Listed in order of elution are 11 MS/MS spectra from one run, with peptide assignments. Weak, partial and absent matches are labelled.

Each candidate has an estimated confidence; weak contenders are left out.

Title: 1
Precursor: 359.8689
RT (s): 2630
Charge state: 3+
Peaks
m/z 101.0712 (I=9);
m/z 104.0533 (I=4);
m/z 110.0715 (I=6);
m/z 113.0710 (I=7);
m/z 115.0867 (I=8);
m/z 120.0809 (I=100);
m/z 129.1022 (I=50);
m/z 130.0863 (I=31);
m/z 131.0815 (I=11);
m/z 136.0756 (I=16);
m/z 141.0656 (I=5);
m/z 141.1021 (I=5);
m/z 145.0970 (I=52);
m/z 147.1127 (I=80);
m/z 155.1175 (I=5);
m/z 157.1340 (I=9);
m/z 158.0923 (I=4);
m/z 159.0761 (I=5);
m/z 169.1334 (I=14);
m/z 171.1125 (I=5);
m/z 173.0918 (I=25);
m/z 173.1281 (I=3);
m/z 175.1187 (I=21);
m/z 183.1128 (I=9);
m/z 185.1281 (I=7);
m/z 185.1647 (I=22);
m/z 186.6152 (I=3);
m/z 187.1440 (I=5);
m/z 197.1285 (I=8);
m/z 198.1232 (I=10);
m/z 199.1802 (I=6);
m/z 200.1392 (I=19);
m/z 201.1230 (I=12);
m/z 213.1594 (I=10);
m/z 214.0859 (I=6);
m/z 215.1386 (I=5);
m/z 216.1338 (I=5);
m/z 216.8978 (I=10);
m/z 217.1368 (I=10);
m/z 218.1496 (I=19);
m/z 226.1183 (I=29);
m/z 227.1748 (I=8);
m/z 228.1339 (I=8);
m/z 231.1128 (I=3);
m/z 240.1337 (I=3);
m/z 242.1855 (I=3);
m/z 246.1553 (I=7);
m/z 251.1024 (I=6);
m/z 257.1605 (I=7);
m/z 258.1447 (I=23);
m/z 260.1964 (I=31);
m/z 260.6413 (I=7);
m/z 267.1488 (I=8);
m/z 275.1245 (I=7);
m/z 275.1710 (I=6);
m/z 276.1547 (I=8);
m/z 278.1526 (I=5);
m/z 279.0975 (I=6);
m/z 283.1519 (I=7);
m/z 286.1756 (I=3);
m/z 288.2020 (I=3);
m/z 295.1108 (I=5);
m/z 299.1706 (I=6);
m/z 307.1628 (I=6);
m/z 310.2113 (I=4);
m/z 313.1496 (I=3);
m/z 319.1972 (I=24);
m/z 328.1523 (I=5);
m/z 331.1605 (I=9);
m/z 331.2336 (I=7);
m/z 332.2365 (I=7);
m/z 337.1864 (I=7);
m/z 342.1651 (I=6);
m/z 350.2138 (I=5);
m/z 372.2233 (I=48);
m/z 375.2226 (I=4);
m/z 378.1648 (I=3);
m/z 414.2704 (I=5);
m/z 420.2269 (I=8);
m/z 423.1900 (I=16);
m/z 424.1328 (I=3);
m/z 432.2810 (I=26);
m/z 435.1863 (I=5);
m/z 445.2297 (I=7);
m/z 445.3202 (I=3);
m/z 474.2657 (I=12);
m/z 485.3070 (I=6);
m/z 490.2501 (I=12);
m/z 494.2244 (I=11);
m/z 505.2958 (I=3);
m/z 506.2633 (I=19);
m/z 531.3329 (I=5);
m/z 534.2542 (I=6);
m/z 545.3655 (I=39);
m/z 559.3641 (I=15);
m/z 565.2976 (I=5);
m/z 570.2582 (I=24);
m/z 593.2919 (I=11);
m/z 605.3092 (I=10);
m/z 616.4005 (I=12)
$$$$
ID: unidentified

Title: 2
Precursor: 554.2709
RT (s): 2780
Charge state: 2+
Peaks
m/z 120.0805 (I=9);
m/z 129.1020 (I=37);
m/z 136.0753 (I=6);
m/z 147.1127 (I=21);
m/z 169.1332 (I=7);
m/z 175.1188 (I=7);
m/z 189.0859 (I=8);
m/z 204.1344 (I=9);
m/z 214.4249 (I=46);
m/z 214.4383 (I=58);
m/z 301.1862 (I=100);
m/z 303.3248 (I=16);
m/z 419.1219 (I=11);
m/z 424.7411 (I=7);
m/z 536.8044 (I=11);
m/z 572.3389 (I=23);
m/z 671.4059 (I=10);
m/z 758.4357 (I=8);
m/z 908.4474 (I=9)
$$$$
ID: DSM(+15.99)SVGTLPGK - 98%
Labelled peaks: [(147.1127, "y_1"), (204.1344, "y_2"), (301.1862, "y_3"), (572.3389, "y_6"), (671.4059, "y_7"), (758.4357, "y_8"), (129.1020, "y_1-H2O"), (419.1219, "b_4-H2O")]

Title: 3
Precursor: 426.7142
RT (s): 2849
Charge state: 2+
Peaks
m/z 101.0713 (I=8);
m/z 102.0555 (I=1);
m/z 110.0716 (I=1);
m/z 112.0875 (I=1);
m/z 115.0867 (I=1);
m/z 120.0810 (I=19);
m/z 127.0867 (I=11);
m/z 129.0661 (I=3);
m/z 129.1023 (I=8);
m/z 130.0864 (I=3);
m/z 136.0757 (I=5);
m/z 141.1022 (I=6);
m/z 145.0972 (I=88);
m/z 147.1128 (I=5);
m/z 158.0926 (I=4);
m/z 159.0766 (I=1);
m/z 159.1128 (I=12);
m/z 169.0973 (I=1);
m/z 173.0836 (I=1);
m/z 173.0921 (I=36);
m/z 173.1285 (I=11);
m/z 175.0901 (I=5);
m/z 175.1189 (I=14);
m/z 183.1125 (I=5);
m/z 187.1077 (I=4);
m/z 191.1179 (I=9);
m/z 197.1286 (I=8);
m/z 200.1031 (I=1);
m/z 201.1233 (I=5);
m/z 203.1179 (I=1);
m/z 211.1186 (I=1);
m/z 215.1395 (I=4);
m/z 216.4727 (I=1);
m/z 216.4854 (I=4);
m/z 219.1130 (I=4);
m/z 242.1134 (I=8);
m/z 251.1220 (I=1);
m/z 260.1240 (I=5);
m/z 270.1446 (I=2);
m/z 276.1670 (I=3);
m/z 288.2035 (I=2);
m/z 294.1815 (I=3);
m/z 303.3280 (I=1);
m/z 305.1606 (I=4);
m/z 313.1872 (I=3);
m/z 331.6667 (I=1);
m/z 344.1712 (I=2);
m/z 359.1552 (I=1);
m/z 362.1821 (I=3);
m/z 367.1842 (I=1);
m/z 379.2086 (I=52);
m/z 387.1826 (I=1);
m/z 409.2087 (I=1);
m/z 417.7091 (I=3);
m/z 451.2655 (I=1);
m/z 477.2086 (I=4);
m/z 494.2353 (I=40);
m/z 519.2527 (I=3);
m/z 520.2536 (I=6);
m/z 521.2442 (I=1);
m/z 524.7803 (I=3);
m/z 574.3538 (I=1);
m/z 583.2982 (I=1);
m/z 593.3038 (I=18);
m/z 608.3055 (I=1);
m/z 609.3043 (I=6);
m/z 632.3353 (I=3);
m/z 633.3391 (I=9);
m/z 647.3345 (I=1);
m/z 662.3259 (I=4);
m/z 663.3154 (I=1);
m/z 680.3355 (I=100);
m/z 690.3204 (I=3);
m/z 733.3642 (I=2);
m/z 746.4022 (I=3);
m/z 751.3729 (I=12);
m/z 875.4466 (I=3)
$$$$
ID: TASVDGFR - 95%
Labelled peaks: [(175.1189, "y_1"), (379.2086, "y_3"), (494.2353, "y_4"), (593.3038, "y_5"), (680.3355, "y_6"), (751.3729, "y_7"), (173.0921, "b_2"), (260.1240, "b_3"), (158.0926, "y_1-NH3"), (305.1606, "y_2-NH3"), (362.1821, "y_3-NH3"), (477.2086, "y_4-NH3"), (662.3259, "y_6-H2O"), (663.3154, "y_6-NH3"), (331.6667, "y_6-H2O^2"), (733.3642, "y_7-H2O"), (367.1842, "y_7-H2O^2"), (242.1134, "b_3-H2O"), (145.0972, "a_2"), (417.7091, "precursor-H2O^2"), (159.0766, "AS internal"), (159.1128, "SV-CO internal"), (169.0973, "SV-H2O internal"), (187.1077, "SV internal"), (359.1552, "SVDG internal"), (112.0875, "imm R-NH3"), (120.0810, "imm F")]

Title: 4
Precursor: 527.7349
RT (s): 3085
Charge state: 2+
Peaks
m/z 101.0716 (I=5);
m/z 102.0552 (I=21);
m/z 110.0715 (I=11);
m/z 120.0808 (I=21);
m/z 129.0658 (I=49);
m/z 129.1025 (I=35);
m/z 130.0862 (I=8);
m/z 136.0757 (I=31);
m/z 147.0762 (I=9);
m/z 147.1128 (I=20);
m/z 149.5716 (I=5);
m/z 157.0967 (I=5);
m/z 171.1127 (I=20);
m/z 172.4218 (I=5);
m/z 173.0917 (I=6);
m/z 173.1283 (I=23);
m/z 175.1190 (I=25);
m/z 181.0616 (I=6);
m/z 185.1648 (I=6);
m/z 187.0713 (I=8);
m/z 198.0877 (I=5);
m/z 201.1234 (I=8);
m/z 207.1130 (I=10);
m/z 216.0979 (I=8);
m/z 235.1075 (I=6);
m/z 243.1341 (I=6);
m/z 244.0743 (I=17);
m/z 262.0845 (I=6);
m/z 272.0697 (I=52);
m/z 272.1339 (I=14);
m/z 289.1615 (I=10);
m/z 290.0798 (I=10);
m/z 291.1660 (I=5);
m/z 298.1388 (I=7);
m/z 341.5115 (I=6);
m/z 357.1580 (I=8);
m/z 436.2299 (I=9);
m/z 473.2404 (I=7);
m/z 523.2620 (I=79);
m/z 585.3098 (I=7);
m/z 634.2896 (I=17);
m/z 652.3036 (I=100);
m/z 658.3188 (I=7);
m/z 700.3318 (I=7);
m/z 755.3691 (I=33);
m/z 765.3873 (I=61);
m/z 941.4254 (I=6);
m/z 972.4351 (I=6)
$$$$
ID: EC(+57.02)IESFNR - 98%
Labelled peaks: [(175.1190, "y_1"), (289.1615, "y_2"), (436.2299, "y_3"), (523.2620, "y_4"), (652.3036, "y_5"), (765.3873, "y_6"), (290.0798, "b_2"), (272.1339, "y_2-NH3"), (634.2896, "y_5-H2O"), (272.0697, "b_2-H2O"), (102.0552, "a_1"), (262.0845, "a_2"), (207.1130, "SF-CO internal"), (235.1075, "SF internal"), (243.1341, "IE internal"), (120.0808, "imm F")]

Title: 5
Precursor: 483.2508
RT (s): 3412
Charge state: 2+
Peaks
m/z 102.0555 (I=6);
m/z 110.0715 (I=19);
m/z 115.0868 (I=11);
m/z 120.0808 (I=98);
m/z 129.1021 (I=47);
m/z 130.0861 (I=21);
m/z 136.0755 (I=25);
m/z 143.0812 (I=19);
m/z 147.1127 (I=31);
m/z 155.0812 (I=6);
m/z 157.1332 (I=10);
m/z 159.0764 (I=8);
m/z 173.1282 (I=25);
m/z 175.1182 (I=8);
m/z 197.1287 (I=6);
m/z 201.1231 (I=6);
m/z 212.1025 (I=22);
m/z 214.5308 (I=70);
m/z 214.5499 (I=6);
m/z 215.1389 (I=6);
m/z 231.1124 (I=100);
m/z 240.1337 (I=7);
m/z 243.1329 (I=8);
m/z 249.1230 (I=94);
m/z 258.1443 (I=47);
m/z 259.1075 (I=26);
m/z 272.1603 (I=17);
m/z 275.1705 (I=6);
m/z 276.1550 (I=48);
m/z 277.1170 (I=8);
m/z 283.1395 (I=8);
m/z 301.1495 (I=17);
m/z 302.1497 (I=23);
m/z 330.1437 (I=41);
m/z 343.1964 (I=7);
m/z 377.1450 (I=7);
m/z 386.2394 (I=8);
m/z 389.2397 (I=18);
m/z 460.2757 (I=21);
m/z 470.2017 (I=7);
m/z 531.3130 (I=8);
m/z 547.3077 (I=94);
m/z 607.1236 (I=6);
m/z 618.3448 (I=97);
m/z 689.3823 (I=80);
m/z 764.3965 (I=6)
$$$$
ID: EFAASAIEK - 99%
Labelled peaks: [(147.1127, "y_1"), (276.1550, "y_2"), (389.2397, "y_3"), (460.2757, "y_4"), (547.3077, "y_5"), (618.3448, "y_6"), (689.3823, "y_7"), (277.1170, "b_2"), (129.1021, "y_1-H2O"), (130.0861, "y_1-NH3"), (258.1443, "y_2-H2O"), (259.1075, "b_2-H2O"), (330.1437, "b_3-H2O"), (102.0555, "a_1"), (249.1230, "a_2"), (115.0868, "AA-CO internal"), (143.0812, "AA internal"), (159.0764, "AS internal"), (215.1389, "IE-CO internal"), (243.1329, "IE internal"), (272.1603, "SAI internal"), (301.1495, "AASA internal"), (343.1964, "ASAI internal"), (120.0808, "imm F")]

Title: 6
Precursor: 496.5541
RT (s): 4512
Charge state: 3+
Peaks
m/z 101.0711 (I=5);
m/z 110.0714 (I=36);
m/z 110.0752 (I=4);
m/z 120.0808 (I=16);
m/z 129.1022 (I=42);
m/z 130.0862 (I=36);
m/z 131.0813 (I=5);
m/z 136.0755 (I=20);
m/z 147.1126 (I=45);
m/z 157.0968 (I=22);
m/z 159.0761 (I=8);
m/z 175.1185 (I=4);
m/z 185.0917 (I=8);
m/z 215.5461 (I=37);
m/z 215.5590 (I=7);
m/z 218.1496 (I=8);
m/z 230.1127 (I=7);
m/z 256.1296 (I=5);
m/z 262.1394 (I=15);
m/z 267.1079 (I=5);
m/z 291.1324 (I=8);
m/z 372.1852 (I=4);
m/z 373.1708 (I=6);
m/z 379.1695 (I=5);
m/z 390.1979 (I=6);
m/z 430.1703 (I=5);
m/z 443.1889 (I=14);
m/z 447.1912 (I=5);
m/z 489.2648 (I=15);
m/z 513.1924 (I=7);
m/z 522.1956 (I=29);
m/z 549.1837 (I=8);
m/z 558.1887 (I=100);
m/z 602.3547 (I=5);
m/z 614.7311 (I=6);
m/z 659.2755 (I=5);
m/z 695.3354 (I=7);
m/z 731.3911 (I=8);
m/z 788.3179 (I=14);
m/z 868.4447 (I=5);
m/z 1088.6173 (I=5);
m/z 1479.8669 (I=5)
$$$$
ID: none found

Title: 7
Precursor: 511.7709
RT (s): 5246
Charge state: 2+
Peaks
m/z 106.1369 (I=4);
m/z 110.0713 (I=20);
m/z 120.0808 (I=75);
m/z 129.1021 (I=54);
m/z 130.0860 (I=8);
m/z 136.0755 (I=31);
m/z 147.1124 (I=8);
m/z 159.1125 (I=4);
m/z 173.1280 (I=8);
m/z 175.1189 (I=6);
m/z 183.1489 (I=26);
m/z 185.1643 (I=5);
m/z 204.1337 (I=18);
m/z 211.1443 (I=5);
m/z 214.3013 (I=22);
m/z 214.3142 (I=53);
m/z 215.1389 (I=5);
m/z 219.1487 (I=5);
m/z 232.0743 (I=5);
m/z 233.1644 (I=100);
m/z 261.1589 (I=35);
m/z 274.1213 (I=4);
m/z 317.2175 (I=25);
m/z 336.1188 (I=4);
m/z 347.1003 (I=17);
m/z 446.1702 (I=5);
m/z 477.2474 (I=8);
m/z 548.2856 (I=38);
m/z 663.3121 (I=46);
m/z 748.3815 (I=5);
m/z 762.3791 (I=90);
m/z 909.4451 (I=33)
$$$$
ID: IFVDAC(+57.02)LGK - 99%
Labelled peaks: [(147.1124, "y_1"), (204.1337, "y_2"), (317.2175, "y_3"), (477.2474, "y_4"), (548.2856, "y_5"), (663.3121, "y_6"), (762.3791, "y_7"), (909.4451, "y_8"), (261.1589, "b_2"), (129.1021, "y_1-H2O"), (130.0860, "y_1-NH3"), (233.1644, "a_2"), (232.0743, "AC(+57.02) internal"), (274.1213, "C(+57.02)L internal"), (347.1003, "DAC(+57.02) internal"), (446.1702, "VDAC(+57.02) internal"), (120.0808, "imm F")]

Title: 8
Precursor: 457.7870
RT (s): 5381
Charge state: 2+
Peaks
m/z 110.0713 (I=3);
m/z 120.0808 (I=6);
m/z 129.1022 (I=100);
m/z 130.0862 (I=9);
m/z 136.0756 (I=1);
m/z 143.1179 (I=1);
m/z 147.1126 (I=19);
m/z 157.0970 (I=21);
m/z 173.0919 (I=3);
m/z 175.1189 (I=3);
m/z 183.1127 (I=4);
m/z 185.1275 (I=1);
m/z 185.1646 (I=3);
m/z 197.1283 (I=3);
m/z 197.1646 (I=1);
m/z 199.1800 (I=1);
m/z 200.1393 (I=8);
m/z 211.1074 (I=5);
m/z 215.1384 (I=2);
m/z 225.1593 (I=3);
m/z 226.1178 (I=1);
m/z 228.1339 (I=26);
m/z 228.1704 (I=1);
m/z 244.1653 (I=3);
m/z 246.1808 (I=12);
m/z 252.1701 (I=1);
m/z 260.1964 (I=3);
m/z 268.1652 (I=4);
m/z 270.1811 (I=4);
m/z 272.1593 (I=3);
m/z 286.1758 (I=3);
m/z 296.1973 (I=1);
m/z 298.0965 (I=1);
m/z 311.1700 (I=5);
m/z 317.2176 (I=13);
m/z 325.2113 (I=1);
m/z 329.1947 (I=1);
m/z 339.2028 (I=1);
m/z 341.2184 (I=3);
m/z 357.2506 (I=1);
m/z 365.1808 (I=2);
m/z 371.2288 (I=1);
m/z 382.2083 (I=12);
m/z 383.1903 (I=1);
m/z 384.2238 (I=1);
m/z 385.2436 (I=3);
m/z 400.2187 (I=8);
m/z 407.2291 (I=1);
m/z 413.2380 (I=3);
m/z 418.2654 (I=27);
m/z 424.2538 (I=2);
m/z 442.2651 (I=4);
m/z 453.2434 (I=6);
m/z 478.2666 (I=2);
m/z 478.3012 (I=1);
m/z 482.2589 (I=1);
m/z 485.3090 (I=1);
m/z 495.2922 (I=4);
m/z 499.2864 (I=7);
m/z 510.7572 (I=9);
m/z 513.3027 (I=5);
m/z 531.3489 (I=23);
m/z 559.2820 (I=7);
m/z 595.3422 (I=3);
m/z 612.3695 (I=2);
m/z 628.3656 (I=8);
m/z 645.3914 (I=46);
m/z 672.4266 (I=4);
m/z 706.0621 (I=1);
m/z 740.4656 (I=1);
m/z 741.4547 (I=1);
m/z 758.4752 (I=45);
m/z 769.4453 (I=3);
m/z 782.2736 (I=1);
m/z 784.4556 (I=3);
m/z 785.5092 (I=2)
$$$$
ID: GVLNITAVK - 98%
Labelled peaks: [(147.1126, "y_1"), (246.1808, "y_2"), (317.2176, "y_3"), (418.2654, "y_4"), (531.3489, "y_5"), (645.3914, "y_6"), (758.4752, "y_7"), (157.0970, "b_2"), (270.1811, "b_3"), (384.2238, "b_4"), (130.0862, "y_1-NH3"), (228.1704, "y_2-H2O"), (628.3656, "y_6-NH3"), (740.4656, "y_7-H2O"), (741.4547, "y_7-NH3"), (371.2288, "y_7-NH3^2"), (252.1701, "b_3-H2O"), (129.1022, "a_2"), (173.0919, "TA internal"), (197.1283, "IT-H2O internal"), (200.1393, "LN-CO internal"), (215.1384, "IT internal"), (228.1339, "LN internal"), (268.1652, "ITA-H2O internal"), (272.1593, "TAV internal"), (286.1758, "ITA internal"), (341.2184, "LNI internal"), (385.2436, "ITAV internal"), (400.2187, "NITA internal"), (442.2651, "LNIT internal")]

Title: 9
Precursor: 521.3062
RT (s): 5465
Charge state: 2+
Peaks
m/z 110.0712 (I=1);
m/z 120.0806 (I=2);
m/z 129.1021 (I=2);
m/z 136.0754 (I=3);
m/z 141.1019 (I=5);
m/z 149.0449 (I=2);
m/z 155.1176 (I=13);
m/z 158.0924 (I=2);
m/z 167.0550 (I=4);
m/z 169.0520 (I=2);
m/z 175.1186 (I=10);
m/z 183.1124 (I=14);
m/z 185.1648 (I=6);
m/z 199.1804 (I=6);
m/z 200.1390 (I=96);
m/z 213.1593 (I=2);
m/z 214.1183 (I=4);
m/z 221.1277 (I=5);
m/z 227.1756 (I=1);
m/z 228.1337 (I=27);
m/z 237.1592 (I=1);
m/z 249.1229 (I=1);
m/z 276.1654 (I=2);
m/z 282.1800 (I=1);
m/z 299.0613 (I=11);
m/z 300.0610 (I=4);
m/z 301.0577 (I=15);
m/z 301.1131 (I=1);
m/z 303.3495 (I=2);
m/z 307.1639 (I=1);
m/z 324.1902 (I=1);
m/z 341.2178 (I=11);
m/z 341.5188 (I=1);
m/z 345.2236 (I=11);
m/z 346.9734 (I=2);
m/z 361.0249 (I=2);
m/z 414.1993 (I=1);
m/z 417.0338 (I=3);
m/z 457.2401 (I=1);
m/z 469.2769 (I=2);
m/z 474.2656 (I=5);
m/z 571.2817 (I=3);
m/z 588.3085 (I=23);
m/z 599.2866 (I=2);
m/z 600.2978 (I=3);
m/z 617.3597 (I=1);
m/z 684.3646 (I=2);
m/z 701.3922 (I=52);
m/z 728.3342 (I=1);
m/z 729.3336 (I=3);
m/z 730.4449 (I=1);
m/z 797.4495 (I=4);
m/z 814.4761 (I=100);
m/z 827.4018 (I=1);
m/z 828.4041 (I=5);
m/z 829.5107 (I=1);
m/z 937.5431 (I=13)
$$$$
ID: NILLNEGIR - 70%; or NLLLNEGIR - 25%
Labelled peaks for the first candidate: [(175.1186, "y_1"), (345.2236, "y_3"), (474.2656, "y_4"), (588.3085, "y_5"), (701.3922, "y_6"), (814.4761, "y_7"), (228.1337, "b_2"), (341.2178, "b_3"), (158.0924, "y_1-NH3"), (457.2401, "y_4-NH3"), (571.2817, "y_5-NH3"), (684.3646, "y_6-NH3"), (797.4495, "y_7-NH3"), (324.1902, "b_3-NH3"), (200.1390, "a_2"), (199.1804, "IL-CO internal"), (227.1756, "IL internal"), (301.1131, "NEG internal"), (414.1993, "LNEG internal")]

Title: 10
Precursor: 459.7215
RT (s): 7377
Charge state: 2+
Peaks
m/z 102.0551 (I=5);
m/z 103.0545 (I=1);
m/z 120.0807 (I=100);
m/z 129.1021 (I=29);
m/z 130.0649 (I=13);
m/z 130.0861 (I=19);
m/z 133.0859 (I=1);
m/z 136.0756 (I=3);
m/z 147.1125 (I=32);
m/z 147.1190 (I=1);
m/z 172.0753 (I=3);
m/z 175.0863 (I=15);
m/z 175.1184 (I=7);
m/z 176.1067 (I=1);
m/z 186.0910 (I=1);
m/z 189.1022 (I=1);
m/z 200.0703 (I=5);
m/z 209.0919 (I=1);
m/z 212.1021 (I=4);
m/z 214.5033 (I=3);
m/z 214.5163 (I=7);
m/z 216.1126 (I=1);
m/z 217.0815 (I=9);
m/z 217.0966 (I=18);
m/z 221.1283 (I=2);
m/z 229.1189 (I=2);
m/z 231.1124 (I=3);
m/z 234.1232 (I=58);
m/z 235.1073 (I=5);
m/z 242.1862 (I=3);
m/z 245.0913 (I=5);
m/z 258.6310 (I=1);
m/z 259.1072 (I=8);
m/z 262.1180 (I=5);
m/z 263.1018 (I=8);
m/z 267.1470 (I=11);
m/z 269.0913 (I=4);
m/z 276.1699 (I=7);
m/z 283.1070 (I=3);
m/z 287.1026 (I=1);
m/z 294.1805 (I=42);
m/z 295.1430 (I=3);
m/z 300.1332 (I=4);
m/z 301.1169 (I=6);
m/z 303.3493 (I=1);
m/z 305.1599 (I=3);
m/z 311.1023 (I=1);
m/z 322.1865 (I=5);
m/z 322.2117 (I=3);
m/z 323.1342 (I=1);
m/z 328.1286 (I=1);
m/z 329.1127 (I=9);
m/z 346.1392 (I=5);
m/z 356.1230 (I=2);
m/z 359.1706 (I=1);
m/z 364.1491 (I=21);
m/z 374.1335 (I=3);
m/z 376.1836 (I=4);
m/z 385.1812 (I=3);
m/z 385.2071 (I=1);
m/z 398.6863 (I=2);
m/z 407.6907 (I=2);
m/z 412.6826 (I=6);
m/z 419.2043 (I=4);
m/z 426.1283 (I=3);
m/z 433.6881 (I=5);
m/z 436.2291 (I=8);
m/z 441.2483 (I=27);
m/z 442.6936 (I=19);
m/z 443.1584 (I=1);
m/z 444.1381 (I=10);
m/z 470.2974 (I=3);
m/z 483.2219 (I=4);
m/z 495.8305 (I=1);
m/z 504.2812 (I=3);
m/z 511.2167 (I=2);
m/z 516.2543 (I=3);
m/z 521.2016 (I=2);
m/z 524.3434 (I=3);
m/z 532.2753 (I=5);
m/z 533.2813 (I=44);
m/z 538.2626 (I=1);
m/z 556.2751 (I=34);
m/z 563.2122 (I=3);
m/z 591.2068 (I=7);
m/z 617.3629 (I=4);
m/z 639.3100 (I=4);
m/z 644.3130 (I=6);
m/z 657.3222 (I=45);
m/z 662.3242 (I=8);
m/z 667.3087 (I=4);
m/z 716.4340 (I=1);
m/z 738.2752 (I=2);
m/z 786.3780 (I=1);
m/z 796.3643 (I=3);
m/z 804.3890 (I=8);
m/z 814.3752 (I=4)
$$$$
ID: NFTDFFK - 95%
Labelled peaks: [(147.1125, "y_1"), (294.1805, "y_2"), (441.2483, "y_3"), (556.2751, "y_4"), (657.3222, "y_5"), (804.3890, "y_6"), (262.1180, "b_2"), (129.1021, "y_1-H2O"), (130.0861, "y_1-NH3"), (276.1699, "y_2-H2O"), (538.2626, "y_4-H2O"), (639.3100, "y_5-H2O"), (786.3780, "y_6-H2O"), (245.0913, "b_2-NH3"), (346.1392, "b_3-NH3"), (234.1232, "a_2"), (217.0815, "TD internal"), (235.1073, "DF-CO internal"), (263.1018, "DF internal"), (267.1470, "FF-CO internal"), (295.1430, "FF internal"), (364.1491, "FTD internal"), (511.2167, "FTDF internal"), (120.0807, "imm F")]

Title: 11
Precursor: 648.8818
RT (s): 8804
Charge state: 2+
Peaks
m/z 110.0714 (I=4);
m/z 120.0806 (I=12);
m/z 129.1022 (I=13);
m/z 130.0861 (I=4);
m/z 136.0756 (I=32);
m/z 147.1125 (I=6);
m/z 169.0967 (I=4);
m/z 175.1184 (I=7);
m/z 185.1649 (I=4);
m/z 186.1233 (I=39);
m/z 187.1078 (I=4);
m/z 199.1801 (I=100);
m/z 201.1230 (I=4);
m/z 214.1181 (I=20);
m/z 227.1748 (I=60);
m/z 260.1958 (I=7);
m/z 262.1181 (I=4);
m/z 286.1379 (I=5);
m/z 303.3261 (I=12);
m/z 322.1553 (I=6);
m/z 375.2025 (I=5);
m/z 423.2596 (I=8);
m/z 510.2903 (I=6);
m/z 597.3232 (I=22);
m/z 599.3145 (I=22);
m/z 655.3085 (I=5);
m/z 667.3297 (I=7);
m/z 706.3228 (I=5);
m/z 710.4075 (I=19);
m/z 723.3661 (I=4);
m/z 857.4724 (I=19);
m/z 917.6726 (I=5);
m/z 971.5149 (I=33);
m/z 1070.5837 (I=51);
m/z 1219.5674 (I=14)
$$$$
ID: LIVNFITTTFK - 98%
Labelled peaks: [(147.1125, "y_1"), (597.3232, "y_5"), (710.4075, "y_6"), (857.4724, "y_7"), (971.5149, "y_8"), (1070.5837, "y_9"), (227.1748, "b_2"), (129.1022, "y_1-H2O"), (130.0861, "y_1-NH3"), (423.2596, "b_4-NH3"), (199.1801, "a_2"), (186.1233, "VN-CO internal"), (214.1181, "VN internal"), (262.1181, "NF internal"), (375.2025, "NFI internal"), (120.0806, "imm F")]

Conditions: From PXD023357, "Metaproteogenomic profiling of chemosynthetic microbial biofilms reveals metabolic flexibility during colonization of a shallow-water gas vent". The sample: organism: microbial mat metagenome (Epsilon- and Gammaproteobacteria); material: filamentous microbial biofilm; setting: shallow-water marine gas vent, about 3 m depth; extract: total protein, Laemmli buffer and urea, in-gel trypsin digest; method: label-free nanoLC-MS/MS, C18, Q Exactive HF, data-dependent acquisition. enzyme=trypsin.